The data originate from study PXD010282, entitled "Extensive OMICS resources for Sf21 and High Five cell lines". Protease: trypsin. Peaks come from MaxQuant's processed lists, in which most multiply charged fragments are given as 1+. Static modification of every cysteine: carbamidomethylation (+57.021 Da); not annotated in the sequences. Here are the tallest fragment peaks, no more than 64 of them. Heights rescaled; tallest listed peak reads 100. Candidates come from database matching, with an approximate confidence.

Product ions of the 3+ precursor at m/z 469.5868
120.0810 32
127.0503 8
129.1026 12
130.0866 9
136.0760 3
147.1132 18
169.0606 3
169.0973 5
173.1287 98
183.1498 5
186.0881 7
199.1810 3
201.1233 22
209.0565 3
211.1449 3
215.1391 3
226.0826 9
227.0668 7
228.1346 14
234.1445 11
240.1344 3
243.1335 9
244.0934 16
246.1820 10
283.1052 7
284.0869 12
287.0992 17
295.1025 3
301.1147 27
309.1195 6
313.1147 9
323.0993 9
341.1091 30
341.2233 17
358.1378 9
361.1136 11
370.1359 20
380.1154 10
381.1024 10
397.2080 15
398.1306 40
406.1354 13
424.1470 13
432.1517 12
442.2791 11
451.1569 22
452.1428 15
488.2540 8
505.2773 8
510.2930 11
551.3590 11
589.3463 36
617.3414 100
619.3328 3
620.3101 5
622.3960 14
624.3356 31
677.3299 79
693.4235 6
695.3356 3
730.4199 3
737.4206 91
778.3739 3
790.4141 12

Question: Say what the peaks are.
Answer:
| m/z | ion |
|---|---|
| 120.0810 | imm(F) |
| 129.1026 | y1-H2O |
| 130.0866 | y1-NH3 |
| 147.1132 | y1 |
| 246.1820 | y2 |
| 301.1147 | internal GDQ |
| 488.2540 | y4-NH3 |
| 505.2773 | y4 |
| 589.3463 | a5 |
| 617.3414 | b5 |
| 620.3101 | y5 |
| 677.3299 | y6 |
| 730.4199 | b6 |
| 790.4141 | y7 |

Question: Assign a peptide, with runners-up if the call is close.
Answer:
- RLAEFLGDQMVK | confident

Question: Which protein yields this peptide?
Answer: DNA polymerase epsilon catalytic subunit (LOC118275632, A0A9R0DDN0, Spodoptera frugiperda), residues 1057 to 1068; the same sequence is also encoded elsewhere (other genes: 2).

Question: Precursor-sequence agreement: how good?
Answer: Calculated m/z 469.5869 implies an error of -0.1 ppm.